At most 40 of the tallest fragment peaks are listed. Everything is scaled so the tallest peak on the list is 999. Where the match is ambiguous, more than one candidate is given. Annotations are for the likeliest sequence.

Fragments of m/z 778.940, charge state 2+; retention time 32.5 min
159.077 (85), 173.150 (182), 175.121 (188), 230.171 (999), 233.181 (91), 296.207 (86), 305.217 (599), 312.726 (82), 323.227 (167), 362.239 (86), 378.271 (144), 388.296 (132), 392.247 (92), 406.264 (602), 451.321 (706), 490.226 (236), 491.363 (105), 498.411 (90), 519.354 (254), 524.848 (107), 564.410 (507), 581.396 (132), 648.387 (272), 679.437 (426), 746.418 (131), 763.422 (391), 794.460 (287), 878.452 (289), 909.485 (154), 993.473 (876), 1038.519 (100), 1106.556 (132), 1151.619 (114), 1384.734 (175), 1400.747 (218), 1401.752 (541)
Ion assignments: tag ion 305.217, a1 378.271, b1 406.264, y1 451.321, b2 519.354, y2 564.410, b3 648.387, y3 679.437, b4 763.422, y4 794.460, b5 878.452, y5 909.485, b6 993.473, y6 1038.519, b7 1106.556, y7 1151.619
Candidate: [+304.2071]-TIEDDDLK[+304.2071] (99%)
Mods: a TMTpro tag on the N-terminus and a TMTpro tag on K8; Elemental formula: C55[13C]14H115N11[15N]4O24; Matched intensity: 60%; Bonds covered: 7 of 7; Organism: Mus musculus; Observed mass: 1555.865 Da

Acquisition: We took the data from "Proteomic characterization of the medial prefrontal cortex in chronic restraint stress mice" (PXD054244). organism=Mus musculus. Protease for the digest: trypsin. Measured on Orbitrap Fusion Lumos.